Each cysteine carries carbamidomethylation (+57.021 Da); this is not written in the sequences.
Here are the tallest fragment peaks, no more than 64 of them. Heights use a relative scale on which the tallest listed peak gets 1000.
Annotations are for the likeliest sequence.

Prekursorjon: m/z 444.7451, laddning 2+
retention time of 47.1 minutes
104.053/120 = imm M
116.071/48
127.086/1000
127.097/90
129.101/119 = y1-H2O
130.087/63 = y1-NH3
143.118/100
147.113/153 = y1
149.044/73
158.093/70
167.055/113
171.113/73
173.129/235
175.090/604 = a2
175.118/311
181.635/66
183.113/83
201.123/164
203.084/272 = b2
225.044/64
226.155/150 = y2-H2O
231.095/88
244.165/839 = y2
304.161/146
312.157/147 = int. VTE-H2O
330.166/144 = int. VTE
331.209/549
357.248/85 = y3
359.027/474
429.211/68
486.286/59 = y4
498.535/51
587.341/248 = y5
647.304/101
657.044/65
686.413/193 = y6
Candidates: {"AMVTELPK": "99%"}
Modifications: none
Elemental formula: C39H69N9O12S
Matched intensity: 44%
Bond coverage: 6 of 7
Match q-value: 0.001
Precursor neutral mass: 887.476 Da
Termini: one end was not made by the enzyme
Order not shown by the fragments: A1-M2

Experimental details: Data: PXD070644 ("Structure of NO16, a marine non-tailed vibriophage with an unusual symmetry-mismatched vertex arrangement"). Organisms in this study: Vibrio anguillarum and Elsinorevirus NO16. Experimental condition: strain: NO16; material: purified virions; extract: S-Trap trypsin digestion; genome: MH730557. enzyme=trypsin. MS/MS on Orbitrap Exploris 240, fragmentation by HCD.